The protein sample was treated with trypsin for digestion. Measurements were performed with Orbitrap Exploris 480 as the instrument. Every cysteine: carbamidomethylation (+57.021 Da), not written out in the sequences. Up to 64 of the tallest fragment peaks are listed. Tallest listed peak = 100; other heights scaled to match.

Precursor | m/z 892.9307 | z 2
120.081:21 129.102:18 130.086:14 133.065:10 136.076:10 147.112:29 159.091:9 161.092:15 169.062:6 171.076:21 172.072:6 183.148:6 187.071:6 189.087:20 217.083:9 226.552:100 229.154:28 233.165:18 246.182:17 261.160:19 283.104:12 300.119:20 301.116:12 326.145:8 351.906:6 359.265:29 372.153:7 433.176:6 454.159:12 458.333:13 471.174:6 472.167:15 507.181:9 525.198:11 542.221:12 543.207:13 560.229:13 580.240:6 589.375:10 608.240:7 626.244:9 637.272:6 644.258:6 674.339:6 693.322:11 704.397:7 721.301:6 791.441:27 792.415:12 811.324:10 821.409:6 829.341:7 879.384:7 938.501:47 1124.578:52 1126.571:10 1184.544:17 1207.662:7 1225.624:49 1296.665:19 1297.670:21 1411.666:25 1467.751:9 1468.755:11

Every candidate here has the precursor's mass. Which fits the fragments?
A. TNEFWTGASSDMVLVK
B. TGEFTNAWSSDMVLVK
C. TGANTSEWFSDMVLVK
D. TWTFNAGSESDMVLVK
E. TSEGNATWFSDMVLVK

Option E. Compare the matched b and y ions: 7 for A, 8 for B, 9 for C, 7 for D and 13 for E.

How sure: 0.99
Identified fragments: F immonium at 120.081, y1-18 at 129.102, y1-17 at 130.086, y1 at 147.112, W immonium at 159.091, a2 at 161.092, internal-EG-18 at 169.062, b2-18 at 171.076, internal-GN at 172.072, internal-EG at 187.071, b2 at 189.087, internal-SE at 217.083, y2-17 at 229.154, y2 at 246.182, internal-EGN-18 at 283.104, b3-18 at 300.119, internal-EGN at 301.116, y3 at 359.265, internal-EGNA at 372.153, internal-SDMV at 433.176, y4 at 458.333, b5-17 at 472.167, b6-18 at 542.221, b6-17 at 543.207, b6 at 560.229, y5 at 589.375, b7-17 at 644.258, y6 at 704.397, y7 at 791.441, b8-18 at 829.341, y8 at 938.501, y9 at 1124.578, y10 at 1225.624, y11 at 1296.665, y11 13C at 1297.670